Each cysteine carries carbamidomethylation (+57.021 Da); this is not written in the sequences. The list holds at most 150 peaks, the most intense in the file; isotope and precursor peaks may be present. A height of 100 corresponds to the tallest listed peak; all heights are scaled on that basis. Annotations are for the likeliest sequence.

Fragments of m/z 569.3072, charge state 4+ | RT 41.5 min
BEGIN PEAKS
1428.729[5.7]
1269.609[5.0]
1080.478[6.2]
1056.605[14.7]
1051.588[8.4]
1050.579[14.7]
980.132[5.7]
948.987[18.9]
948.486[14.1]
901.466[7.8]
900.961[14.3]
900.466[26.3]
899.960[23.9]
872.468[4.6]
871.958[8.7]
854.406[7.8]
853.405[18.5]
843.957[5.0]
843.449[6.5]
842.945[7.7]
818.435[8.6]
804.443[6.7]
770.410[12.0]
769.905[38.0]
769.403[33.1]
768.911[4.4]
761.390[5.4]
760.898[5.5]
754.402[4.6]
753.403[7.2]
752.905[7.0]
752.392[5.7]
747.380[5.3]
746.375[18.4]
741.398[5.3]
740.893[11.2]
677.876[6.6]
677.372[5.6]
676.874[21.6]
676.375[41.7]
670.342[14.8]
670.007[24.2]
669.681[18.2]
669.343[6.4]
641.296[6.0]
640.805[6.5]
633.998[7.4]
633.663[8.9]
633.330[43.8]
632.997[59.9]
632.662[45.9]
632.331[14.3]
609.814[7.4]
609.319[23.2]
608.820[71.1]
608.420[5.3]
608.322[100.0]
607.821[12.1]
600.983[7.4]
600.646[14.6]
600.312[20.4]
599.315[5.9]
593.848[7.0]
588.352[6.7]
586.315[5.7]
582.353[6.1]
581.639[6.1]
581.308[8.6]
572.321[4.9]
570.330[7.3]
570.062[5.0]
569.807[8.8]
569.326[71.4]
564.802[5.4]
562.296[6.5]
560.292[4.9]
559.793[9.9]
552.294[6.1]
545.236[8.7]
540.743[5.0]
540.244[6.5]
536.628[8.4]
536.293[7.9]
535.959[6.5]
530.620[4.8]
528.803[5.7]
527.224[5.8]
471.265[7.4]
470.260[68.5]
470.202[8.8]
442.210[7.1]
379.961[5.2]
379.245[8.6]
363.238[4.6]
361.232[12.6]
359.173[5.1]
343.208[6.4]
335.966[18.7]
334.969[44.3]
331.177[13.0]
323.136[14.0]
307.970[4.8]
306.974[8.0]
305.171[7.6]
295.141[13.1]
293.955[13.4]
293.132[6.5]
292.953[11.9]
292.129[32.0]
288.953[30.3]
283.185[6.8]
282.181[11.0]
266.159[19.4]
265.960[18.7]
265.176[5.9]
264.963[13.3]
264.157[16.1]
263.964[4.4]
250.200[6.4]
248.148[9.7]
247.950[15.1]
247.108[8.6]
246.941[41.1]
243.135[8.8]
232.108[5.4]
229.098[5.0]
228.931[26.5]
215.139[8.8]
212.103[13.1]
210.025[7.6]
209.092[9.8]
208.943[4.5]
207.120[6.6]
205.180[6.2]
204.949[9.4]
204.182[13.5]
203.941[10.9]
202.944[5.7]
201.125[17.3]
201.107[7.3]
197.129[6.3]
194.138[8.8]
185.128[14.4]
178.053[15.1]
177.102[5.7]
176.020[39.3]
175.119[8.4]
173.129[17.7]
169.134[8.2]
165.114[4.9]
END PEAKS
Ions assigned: 608.322 -> y12(2+), 608.820 -> y12(2+) M+1, 470.260 -> y4, 632.997 -> y19(3+) M+1, 632.662 -> y19(3+), 633.330 -> y19(3+) M+2, 676.375 -> y13(2+), 769.905 -> y15(2+) M+1, 769.403 -> y15(2+), 900.466 -> y18(2+) M+1, 899.960 -> y18(2+), 609.319 -> y12(2+) M+2, 676.874 -> y13(2+) M+1, 600.312 -> y18(3+), 948.987 -> y19(2+) M+1, 853.405 -> y9, 600.646 -> y18(3+) M+1, 185.128 -> y1, 900.961 -> y18(2+) M+2, 948.486 -> y19(2+), 212.103 -> int(PGG), 361.232 -> b3-18, 770.410 -> y15(2+) M+2, 740.893 -> y14(2+), 282.181 -> y2, 559.793 -> y11(2+), 633.663 -> y19(3+) M+3, 545.236 -> int(PGGFGE), 379.245 -> b3, 581.308 -> y17(3+), 901.466 -> y18(2+) M+3, 854.406 -> y9 M+1, 842.945 -> y16(2+), 471.265 -> y4 M+1, 600.983 -> y18(3+) M+2, 677.876 -> y13(2+) M+3, 843.449 -> y16(2+) M+1, 562.296 -> y16(3+), 250.200 -> b2, 581.639 -> y17(3+) M+1, 599.315 -> y12-18(2+), 677.372 -> y13(2+) M+2, 760.898 -> y15-17(2+), 564.802 -> parent-18(4+), 741.398 -> y14(2+) M+1, 359.173 -> int(PGGF), 843.957 -> y16(2+) M+2, 572.321 -> b6-18, 560.292 -> y11(2+) M+1, 363.238 -> int(PVR[Label:13C(6)15N(4)])
Shortlist: {"K[Label:13C(6)15N(2)]LEPGGFGEK[Label:13C(6)15N(2)]PVR[Label:13C(6)15N(4)]PGGGDTSPR[Label:13C(6)15N(4)]": "secure"}
PTMs: a heavy SILAC label on K1, a heavy SILAC label on K10, a heavy SILAC label on R13 and a heavy SILAC label on R22 | Elemental formula: C73[13C]24H156N18[15N]12O31 | Precursor mass error: -0.2 ppm | Matched intensity: 46% | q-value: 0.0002 | Protein: Protein PRRC2B (PRRC2B, Q5JSZ5) | Residues: 1434-1455 | Taxon: Homo sapiens | Precursor neutral mass: 2273.200 Da | Order taken from the database: K1-L2, V12-R13, P14-D18, T19-S20

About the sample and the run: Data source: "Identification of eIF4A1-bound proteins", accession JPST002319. The analysed material came from Homo sapiens. The study identifies proteins bound to the translation initiation factor eIF4A1 in HEK293 cells. Lysates from unlabelled naive cells and heavy-labelled cells expressing SBP-tagged eIF4A1 were subjected to streptavidin pulldown and pooled for a single SILAC LC-MS/MS analysis. Recorded for this sample: strain: HEK293; material: cells; extract: streptavidin pulldown; silac mix: light naive cells vs heavy SBP-tagged eIF4A1-expressing cells. The protease used was trypsin. Acquisition instrument: Q Exactive.